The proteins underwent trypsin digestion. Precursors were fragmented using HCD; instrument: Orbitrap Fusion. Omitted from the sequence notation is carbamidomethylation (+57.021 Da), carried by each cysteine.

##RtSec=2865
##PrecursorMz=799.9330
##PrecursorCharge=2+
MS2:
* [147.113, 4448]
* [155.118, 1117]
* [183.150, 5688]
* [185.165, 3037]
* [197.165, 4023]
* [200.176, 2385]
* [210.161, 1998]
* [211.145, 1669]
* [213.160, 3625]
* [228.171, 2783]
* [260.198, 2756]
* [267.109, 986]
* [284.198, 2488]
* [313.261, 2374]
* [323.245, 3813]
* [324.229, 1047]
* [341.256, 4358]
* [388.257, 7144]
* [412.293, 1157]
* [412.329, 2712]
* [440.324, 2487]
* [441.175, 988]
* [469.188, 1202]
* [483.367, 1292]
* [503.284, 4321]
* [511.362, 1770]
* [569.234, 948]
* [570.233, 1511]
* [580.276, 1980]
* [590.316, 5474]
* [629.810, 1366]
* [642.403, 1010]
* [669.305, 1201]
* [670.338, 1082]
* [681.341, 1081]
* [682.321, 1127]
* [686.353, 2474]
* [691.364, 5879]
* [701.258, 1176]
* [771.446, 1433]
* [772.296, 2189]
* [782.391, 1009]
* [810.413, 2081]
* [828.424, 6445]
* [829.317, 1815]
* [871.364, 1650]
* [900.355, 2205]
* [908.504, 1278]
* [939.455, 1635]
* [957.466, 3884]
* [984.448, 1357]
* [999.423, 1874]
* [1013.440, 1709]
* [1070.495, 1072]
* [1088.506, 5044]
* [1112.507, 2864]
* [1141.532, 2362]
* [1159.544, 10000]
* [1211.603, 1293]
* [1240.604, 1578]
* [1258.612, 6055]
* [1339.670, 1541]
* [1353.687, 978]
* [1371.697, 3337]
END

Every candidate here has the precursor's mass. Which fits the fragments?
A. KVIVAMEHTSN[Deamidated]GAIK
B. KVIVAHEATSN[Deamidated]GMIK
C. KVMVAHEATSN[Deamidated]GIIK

Answer: A (KVIVAMEHTSN[Deamidated]GAIK). Matched b and y ions per candidate: 25 for A, 15 for B and 7 for C.

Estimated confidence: 0.99
Identified fragments:
mz,ion
147.113,y1
185.165,int(VI-CO)
200.176,a2
210.161,b2-H2O
211.145,b2-NH3
213.160,int(VI)
228.171,b2
260.198,y2
267.109,int(EH)
284.198,int(IVA)
313.261,a3
323.245,b3-H2O
324.229,b3-NH3
341.256,b3
388.257,y4
412.329,a4
440.324,b4
441.175,int(HTSN[Deamidated])
469.188,int(AMEH)
483.367,a5
503.284,y5
511.362,b5
580.276,y11^2
590.316,y6
629.810,y12^2
642.403,b6
670.338,b13^2
686.353,y13^2
691.364,y7
771.446,b7
810.413,y8-H2O
828.424,y8
908.504,b8
939.455,y9-H2O
957.466,y9
1070.495,y10-H2O
1088.506,y10
1141.532,y11-H2O
1159.544,y11
1211.603,b11
1240.604,y12-H2O
1258.612,y12
1339.670,b13
1353.687,y13-H2O
1371.697,y13